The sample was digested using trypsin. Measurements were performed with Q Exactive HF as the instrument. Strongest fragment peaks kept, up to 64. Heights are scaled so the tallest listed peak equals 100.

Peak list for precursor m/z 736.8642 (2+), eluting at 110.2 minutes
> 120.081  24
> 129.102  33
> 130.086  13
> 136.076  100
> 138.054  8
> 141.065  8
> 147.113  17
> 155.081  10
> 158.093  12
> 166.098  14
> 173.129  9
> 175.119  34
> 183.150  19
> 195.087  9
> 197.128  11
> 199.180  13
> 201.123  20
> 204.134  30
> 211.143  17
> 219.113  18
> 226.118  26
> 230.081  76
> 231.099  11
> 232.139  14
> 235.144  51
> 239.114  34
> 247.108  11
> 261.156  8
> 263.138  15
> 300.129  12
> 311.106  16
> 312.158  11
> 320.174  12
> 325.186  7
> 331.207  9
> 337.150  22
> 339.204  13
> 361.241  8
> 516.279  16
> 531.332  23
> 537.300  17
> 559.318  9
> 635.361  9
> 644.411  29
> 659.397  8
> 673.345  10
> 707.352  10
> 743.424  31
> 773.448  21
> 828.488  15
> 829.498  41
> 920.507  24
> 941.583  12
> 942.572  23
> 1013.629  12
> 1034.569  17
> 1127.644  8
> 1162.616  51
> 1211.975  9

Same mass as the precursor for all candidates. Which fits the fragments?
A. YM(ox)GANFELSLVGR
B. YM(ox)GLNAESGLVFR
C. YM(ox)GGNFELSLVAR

A
Matching b and y ions: 10 for A, 3 for B and 3 for C.

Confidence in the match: secure, 99%
Fragment ions: 136.076 = immonium Y, 1162.616 = y11, 175.119 = y1, 644.411 = y6, 120.081 = immonium F, 920.507 = y8, 531.332 = y5, 773.448 = y7, 1034.569 = y9, 311.106 = b2, 232.139 = y2, 158.093 = y1-NH3, 247.108 = b2-CH4SO, 331.207 = y3